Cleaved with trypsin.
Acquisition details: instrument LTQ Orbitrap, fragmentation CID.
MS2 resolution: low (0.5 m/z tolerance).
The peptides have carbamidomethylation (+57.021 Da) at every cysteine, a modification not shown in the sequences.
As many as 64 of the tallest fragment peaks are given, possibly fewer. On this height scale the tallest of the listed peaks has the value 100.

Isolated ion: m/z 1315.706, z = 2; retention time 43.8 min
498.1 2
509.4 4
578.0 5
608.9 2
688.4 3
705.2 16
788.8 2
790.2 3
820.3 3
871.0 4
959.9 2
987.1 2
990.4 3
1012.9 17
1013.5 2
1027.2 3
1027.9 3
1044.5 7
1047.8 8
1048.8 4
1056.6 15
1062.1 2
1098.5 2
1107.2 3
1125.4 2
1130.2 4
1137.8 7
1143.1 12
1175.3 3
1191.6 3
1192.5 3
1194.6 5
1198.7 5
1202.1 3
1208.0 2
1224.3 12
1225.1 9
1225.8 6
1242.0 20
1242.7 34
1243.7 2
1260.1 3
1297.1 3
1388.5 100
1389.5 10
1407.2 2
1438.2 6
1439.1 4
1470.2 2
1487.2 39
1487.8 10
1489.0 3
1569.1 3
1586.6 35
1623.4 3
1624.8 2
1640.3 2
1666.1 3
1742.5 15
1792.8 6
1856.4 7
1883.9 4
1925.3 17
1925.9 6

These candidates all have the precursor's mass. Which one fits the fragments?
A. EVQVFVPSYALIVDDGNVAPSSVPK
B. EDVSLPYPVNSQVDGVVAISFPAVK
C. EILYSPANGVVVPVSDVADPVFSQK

Which one? C, EILYSPANGVVVPVSDVADPVFSQK.

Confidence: near certain, 99%
Matched peaks:
- a5, 578.0
- y6, 705.2
- y7, 820.3
- y9, 990.4
- y20(2+), 1012.9
- b10-17, 1027.2
- b10, 1044.5
- y21(2+), 1056.6
- b11-18, 1125.4
- y22(2+), 1137.8
- b11, 1143.1
- y11-17, 1175.3
- y23(2+), 1194.6
- b12-18, 1224.3
- b12-18 iso1, 1225.1
- y24-18(2+), 1242.0
- b12, 1242.7
- b12 iso1, 1243.7
- y13, 1388.5
- y13 iso1, 1389.5
- y14, 1487.8
- y14 iso1, 1489.0
- y15, 1586.6
- y17, 1742.5
- b18-18, 1792.8
- b19, 1925.9